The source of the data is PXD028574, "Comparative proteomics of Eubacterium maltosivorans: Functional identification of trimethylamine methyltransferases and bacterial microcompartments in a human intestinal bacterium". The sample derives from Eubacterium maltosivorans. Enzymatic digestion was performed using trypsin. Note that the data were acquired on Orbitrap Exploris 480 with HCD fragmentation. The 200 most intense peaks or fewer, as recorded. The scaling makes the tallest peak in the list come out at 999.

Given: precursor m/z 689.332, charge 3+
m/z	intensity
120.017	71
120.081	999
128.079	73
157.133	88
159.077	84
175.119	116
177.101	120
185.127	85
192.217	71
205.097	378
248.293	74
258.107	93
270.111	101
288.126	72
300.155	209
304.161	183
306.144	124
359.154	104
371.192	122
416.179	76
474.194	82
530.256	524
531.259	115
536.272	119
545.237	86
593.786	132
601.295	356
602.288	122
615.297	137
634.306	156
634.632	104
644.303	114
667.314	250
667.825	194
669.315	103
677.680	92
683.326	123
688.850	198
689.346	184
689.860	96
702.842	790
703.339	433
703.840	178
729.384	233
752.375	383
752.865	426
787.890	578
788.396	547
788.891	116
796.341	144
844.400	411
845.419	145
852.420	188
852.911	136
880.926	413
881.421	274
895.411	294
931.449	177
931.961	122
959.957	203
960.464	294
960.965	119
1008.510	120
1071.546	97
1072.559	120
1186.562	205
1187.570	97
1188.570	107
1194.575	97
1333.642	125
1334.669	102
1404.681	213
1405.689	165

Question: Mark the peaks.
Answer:
| m/z | ion |
|---|---|
| 175.119 | y1 +R |
| 304.161 | y2 +E |
| 530.256 | y4 +PE |
| 601.295 | y5 +A |
| 729.384 | y6 +K |
| 844.400 | y7 +D |
| 1071.546 | y9 +NI |
| 536.272 | y9++ |
| 1186.562 | y10 +D |
| 593.786 | y10++ |
| 1333.642 | y11 +F |
| 667.314 | y11++ |
| 1404.681 | y12 +A |
| 702.842 | y12++ |
| 752.375 | y13++ +V |
| 787.890 | y14++ +A |
| 852.420 | y15++ +E |
| 880.926 | y16++ +G |
| 931.449 | y17++ +T |
| 959.957 | y18++ +G |
| 205.097 | b2 +FG |
| 306.144 | b3 +T |
| 416.179 | y3-NH3 |
| 474.194 | b5-H2O |
| 545.237 | b6-H2O |
| 644.303 | b7-H2O |
| 177.101 | a2 |
| 683.326 | parent-H2O+++ |
| 159.077 | internal GT |
| 258.107 | internal GEA |
| 359.154 | internal TGEA |
| 120.081 | F immonium |
| 531.259 | y4 13C |
| 703.339 | y12++ 13C |
| 703.840 | y12++ 13C2 |
| 788.396 | y14++ 13C |
| 788.891 | y14++ 13C2 |
| 881.421 | y16++ 13C |
| 960.464 | y18++ 13C |
| 960.965 | y18++ 13C2 |
| 1187.570 | y10 13C |
| 1188.570 | y10 13C2 |
| 1405.689 | y12 13C |

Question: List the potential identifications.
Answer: FGTGEAVAFDNIDKAPEER - high
Another precursor seems to contribute: ALDALVEDYNQK (2+, m/z 689.85): b2 185.127, b3 300.155, b4 371.192, y6 796.341, y7 895.411